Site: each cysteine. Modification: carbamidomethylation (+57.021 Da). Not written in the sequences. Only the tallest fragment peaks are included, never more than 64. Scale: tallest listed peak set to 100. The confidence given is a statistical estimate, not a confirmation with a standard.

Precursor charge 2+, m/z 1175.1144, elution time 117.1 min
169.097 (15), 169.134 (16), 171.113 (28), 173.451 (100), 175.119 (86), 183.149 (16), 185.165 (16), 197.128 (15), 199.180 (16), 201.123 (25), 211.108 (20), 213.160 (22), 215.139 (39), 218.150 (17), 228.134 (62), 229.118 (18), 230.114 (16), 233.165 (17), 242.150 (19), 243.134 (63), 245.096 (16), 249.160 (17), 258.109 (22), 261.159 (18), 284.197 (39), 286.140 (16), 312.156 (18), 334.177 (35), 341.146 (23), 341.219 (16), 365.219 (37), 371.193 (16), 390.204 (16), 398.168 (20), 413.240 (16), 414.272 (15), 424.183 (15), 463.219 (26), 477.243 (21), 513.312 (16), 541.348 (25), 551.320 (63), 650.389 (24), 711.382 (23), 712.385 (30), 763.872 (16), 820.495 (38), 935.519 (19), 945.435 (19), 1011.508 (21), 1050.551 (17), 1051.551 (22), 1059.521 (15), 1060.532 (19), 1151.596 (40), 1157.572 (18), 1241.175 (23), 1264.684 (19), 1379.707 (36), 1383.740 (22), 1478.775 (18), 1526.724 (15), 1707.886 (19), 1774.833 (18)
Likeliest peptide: GIIEQTGATVDITDDGLVSVFAK
Confidence: 99%
Mods: none
Theoretical neutral mass: 2348.2111 Da
Mass error: +1.3 ppm
Matched intensity: 34%
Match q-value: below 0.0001
Protein: Polyribonucleotide nucleotidyltransferase (pnp, Q8RIA1)
Position in protein: 590-612
Organism: Fusobacterium nucleatum
Peak annotations:
169.097 15 ?
169.134 16 ?
171.113 28 b2
173.451 100 ?
175.119 86 ?
183.149 16 ?
185.165 16 ?
197.128 15 ?
199.180 16 ?
201.123 25 y2-NH3
211.108 20 ?
213.160 22 ?
215.139 39 ?
218.150 17 y2
228.134 62 ?
229.118 18 ?
230.114 16 int TGA
233.165 17 ?
242.150 19 ?
243.134 63 ?
245.096 16 ?
249.160 17 ?
258.109 22 ?
261.159 18 ?
284.197 39 b3
286.140 16 int DGL
312.156 18 ?
334.177 35 int SVF
341.146 23 ?
341.219 16 ?
365.219 37 y3
371.193 16 int IEQ
390.204 16 ?
398.168 20 ?
413.240 16 b4
414.272 15 ?
424.183 15 ?
463.219 26 ?
477.243 21 ?
513.312 16 ?
541.348 25 ?
551.320 63 y5
650.389 24 y6
711.382 23 ?
712.385 30 ?
763.872 16 ?
820.495 38 y8
935.519 19 y9
945.435 19 ?
1011.508 21 ?
1050.551 17 y10
1051.551 22 y10 iso1
1059.521 15 ?
1060.532 19 ?
1151.596 40 y11
1157.572 18 ?
1241.175 23 ?
1264.684 19 y12
1379.707 36 y13
1383.740 22 ?
1478.775 18 y14
1526.724 15 ?
1707.886 19 y17
1774.833 18 ?

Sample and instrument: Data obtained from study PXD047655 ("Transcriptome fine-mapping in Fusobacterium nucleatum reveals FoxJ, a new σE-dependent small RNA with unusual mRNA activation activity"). This sample is of Fusobacterium nucleatum subsp. nucleatum ATCC 23726 origin. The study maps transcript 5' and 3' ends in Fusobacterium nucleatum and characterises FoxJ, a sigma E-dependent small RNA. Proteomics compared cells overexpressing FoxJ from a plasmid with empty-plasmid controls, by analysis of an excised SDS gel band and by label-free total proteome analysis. Sample details: strain: ATCC 23726; material: cells; genome: NZ_CP028109.1. The protein sample was treated with trypsin for digestion. The spectra come from Orbitrap Fusion, and fragmentation was by HCD.